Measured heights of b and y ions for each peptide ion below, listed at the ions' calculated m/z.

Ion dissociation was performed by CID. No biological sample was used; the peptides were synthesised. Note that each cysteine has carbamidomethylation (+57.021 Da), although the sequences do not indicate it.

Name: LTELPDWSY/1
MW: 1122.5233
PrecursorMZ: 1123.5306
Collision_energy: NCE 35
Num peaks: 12
344.182 1 b3
455.193 3 y3
457.266 3 b4
554.318 1 b5
570.219 1 y4
667.272 100 y5
669.345 4 b6
780.356 18 y6
855.425 41 b7
909.399 4 y7
942.457 29 b8
1010.447 1 y8

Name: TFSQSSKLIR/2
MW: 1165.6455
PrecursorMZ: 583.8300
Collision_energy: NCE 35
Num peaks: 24
175.119 5 y1
249.123 11 b2
288.203 7 y2
336.155 3 b3
352.227 2 y6²⁺
383.690 1 b7²⁺
401.287 13 y3
416.256 5 y7²⁺
440.232 1 b8²⁺
459.772 100 y8²⁺
464.214 2 b4
496.774 1 b9²⁺
529.382 12 y4
533.306 22 y9²⁺
551.246 21 b5
616.414 16 y5
638.278 3 b6
703.446 37 y6
766.373 2 b7
831.505 15 y7
879.457 6 b8
918.537 58 y8
992.541 11 b9
1065.605 1 y9

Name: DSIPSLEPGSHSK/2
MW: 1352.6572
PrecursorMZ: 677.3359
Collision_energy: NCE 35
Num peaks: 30
203.066 1 b2
234.145 1 y2
306.659 1 y6²⁺
316.150 1 b3
371.180 1 y7²⁺
371.204 1 y3
413.203 1 b4
458.236 1 y4
471.238 1 y9²⁺
500.235 1 b5
515.257 1 y5
519.764 100 y10²⁺
560.767 1 b11²⁺
576.306 7 y11²⁺
604.283 1 b12²⁺
612.310 23 y6
613.319 7 b6
619.822 4 y12²⁺
741.353 7 y7
742.362 5 b7
839.415 1 b8
854.437 4 y8
896.436 1 b9
941.469 4 y9
983.468 1 b10
1038.521 35 y10
1120.527 1 b11
1151.605 1 y11
1207.559 1 b12
1238.638 1 y12

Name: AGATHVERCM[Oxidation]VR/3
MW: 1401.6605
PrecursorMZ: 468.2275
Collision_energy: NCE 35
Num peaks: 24
175.119 5 y1
200.103 5 b3
219.608 1 b5²⁺
274.187 2 y2
291.130 1 y4²⁺
301.151 6 b4
369.181 17 y5²⁺
411.714 4 b8²⁺
421.223 6 y3
433.702 30 y6²⁺
438.210 32 b5
483.236 55 y7²⁺
491.730 1 b9²⁺
537.278 14 b6
551.766 100 y8²⁺
565.247 9 b10²⁺
581.253 7 y4
602.290 75 y9²⁺
614.782 15 b11²⁺
637.808 71 y10²⁺
666.319 55 y11²⁺
666.321 55 b7
737.355 1 y5
822.422 1 b8

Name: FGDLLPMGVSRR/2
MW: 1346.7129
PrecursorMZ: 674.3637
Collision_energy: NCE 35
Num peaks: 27
205.097 1 b2
320.124 12 b3
331.220 1 y2
353.195 2 y6²⁺
401.721 27 y7²⁺
418.252 2 y3
433.208 7 b4
458.263 7 y8²⁺
514.805 100 y9²⁺
517.320 1 y4
546.292 5 b5
572.319 8 y10²⁺
574.342 4 y5
587.308 1 b11²⁺
600.830 3 y11²⁺
643.345 4 b6
705.382 1 y6
774.385 1 b7
802.435 18 y7
831.407 1 b8
915.519 2 y8
930.475 1 b9
1017.507 1 b10
1028.603 1 y9
1143.630 1 y10
1173.609 5 b11
1200.652 1 y11

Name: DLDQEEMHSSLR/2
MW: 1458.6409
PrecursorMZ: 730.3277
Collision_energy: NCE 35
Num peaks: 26
229.118 5 b2
288.203 4 y2
344.145 9 b3
365.687 1 y6²⁺
375.235 20 y3
430.208 2 y7²⁺
462.267 74 y4
472.204 6 b4
494.729 2 y8²⁺
543.214 1 b9²⁺
558.759 48 y9²⁺
599.326 91 y5
601.246 19 b5
616.272 100 y10²⁺
643.272 4 b11²⁺
672.814 72 y11²⁺
859.409 74 y7
861.329 11 b7
988.452 56 y8
998.388 48 b8
1085.420 21 b9
1116.510 10 y9
1172.452 7 b10
1231.537 11 y10
1285.536 13 b11
1344.621 1 y11

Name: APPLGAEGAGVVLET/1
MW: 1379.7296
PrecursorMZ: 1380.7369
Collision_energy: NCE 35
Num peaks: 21
436.255 5 b5
461.261 1 y4
507.293 3 b6
560.329 1 y5
617.350 1 y6
636.335 12 b7
688.388 1 y7
693.357 12 b8
745.409 3 y8
764.394 23 b9
821.415 13 b10
874.452 5 y9
920.484 75 b11
945.489 1 y10
1002.510 4 y11
1019.552 83 b12
1115.594 2 y12
1132.636 66 b13
1212.647 27 y13
1261.679 100 b14
1309.700 11 y14

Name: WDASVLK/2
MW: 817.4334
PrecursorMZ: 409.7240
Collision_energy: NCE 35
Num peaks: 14
147.113 7 y1
223.652 1 y4²⁺
259.171 1 y5²⁺
260.197 5 y2
302.114 48 b2
316.684 1 y6²⁺
359.265 3 y3
373.151 7 b3
446.297 11 y4
460.183 1 b4
517.334 100 y5
559.251 2 b5
632.361 49 y6
672.335 5 b6

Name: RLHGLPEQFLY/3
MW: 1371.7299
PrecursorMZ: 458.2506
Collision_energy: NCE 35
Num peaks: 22
182.081 27 y1
204.129 1 b3²⁺
270.192 1 b2
289.182 1 b5²⁺
295.165 5 y2
337.708 1 b6²⁺
402.230 1 b7²⁺
407.251 1 b3
442.234 2 y3
464.273 1 b4
466.259 4 b8²⁺
539.793 20 b9²⁺
552.280 1 y9²⁺
570.292 1 y4
577.357 1 b5
596.335 100 b10²⁺
674.410 1 b6
699.335 1 y5
796.388 1 y6
803.452 1 b7
931.511 1 b8
1078.579 1 b9

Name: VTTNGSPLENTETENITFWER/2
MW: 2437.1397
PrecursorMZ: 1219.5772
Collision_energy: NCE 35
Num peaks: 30
416.214 1 b4
473.235 1 b5
490.241 8 y3
560.267 1 b6
637.309 7 y4
657.320 1 b7
738.357 20 y5
851.441 4 y6
891.421 1 y14²⁺
899.447 1 b9
939.947 8 y15²⁺
965.484 11 y7
983.463 100 y16²⁺
1011.974 5 y17²⁺
1013.490 1 b10
1094.526 5 y8
1114.537 2 b11
1170.043 1 y20²⁺
1195.574 12 y9
1324.617 5 y10
1344.628 1 b13
1425.664 10 y11
1473.670 1 b14
1539.707 11 y12
1587.713 1 b15
1668.750 6 y13
1781.834 1 y14
1878.887 9 y15
1948.913 1 b18
1965.919 6 y16

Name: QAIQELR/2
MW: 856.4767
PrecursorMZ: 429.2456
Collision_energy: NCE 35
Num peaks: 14
175.119 30 y1
200.103 9 b2
273.156 20 y4²⁺
288.203 66 y2
313.187 16 b3
329.698 50 y5²⁺
365.216 2 y6²⁺
417.246 100 y3
441.246 1 b4
545.304 98 y4
570.288 11 b5
658.388 30 y5
683.372 5 b6
729.425 5 y6